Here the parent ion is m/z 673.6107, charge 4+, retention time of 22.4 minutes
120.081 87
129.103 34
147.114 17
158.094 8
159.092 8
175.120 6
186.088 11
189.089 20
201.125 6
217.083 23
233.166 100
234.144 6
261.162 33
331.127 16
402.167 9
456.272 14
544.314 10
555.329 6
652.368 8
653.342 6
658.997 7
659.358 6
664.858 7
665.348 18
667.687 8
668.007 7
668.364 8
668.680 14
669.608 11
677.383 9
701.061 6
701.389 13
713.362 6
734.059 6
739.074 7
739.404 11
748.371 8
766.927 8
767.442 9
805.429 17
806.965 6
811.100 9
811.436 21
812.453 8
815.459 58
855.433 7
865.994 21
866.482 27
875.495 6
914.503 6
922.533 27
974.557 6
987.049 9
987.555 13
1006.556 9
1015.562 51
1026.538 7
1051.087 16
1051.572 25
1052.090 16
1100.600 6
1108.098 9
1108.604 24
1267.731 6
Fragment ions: 147.11 -> y1 +K | 234.14 -> y2 +S | 555.33 -> y5 +HLA | 812.45 -> y7 +KE | 456.27 -> y8²⁺ +V | 1026.54 -> y9 +D | 1267.73 -> y11 +LK | 766.93 -> y13²⁺ +HQ | 815.46 -> y14²⁺ +P | 865.99 -> y15²⁺ +T | 922.53 -> y16²⁺ +L | 987.05 -> y17²⁺ +E | 1015.56 -> y18²⁺ +G | 677.38 -> y18³⁺ | 1051.09 -> y19²⁺ +A | 701.06 -> y19³⁺ | 1108.10 -> y20²⁺ +N | 739.07 -> y20³⁺ | 811.10 -> y22³⁺ +SE | 261.16 -> b2 +FL | 129.10 -> y1-H2O | 201.13 -> y4-NH3²⁺ | 806.97 -> y14-NH3²⁺ | 1006.56 -> y18-H2O²⁺ | 233.17 -> a2 | 158.09 -> internal-NA-CO | 186.09 -> internal-NA | 189.09 -> internal-SE-CO | 217.08 -> internal-SE | 331.13 -> internal-SEN | 402.17 -> internal-SENA | 120.08 -> imm(F) | 701.39 -> y19³⁺+i | 739.40 -> y20³⁺+i | 811.44 -> y22³⁺+i | 987.56 -> y17²⁺+i
Assignment: FLSENAGELTPHQLKDVKEHLASK
Estimated confidence: confident
Chemical formula: C119H191N33O38; Error: +4.1 ppm; Backbone bonds with an ion: 16 of 23; Protein match: Uncharacterized protein (DEACI_2462, A0A8S0VXD1); Protein positions: 30-53; Organism: Acididesulfobacillus acetoxydans; Neutral mass: 2690.414 Da; Order taken from the database: F1-L2, S3-E4, H12-Q13, L14-K15, K18-E19, H20-A22

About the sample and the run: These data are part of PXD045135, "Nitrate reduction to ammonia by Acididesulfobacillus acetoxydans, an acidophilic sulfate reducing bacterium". Organism of origin: Acididesulfobacillus acetoxydans. The sample: strain: DSM 29876; material: cells; medium: anoxic basal medium with glycerol and yeast extract; time: mid-exponential phase; treatment: sulfate as electron acceptor (20 mM sulfate). Digestion enzyme: trypsin. Note that the data were acquired on Orbitrap Exploris 480 with HCD fragmentation.